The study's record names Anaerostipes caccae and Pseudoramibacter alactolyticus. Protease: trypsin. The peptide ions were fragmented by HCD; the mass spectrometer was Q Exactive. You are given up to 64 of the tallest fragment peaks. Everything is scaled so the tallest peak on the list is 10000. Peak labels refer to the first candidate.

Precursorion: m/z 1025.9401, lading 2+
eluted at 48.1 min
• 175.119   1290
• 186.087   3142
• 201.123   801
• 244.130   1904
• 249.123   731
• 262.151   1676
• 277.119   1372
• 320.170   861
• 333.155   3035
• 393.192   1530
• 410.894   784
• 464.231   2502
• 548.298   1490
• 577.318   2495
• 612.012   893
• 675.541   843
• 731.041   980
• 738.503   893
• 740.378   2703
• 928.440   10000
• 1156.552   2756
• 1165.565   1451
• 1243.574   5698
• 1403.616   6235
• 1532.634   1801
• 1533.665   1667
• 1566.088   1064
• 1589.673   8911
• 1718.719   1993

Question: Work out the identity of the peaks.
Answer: y1 +R = 175.119; y2 +S = 262.151; y3 +M = 393.192; y4 +A = 464.231; y5 +L = 577.318; y6 +Y = 740.378; y8 +GM = 928.440; y10 +EV = 1156.552; y11 +S = 1243.574; y12 +C[Carbamidomethyl] = 1403.616; y13 +E = 1532.634; y14 +G = 1589.673; y15 +E = 1718.719; b2 +AN = 186.087; b3 +F = 333.155; internal FE-CO = 249.123; internal FE = 277.119

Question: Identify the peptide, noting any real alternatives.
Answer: ANFEGEC[Carbamidomethyl]SEVGMYLAMSR [0.99]

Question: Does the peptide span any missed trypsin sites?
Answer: No.

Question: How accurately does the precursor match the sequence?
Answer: Referenced to the computed m/z of 1025.9370, the error is +3.0 ppm.

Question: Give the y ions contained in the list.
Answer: y1, y2, y3, y4, y5, y6, y8, y10, y11, y12, y13, y14 and y15.

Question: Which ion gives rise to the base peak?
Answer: m/z 928.440 is y8: the last 8 residues (GMYLAMSR), charge 1+.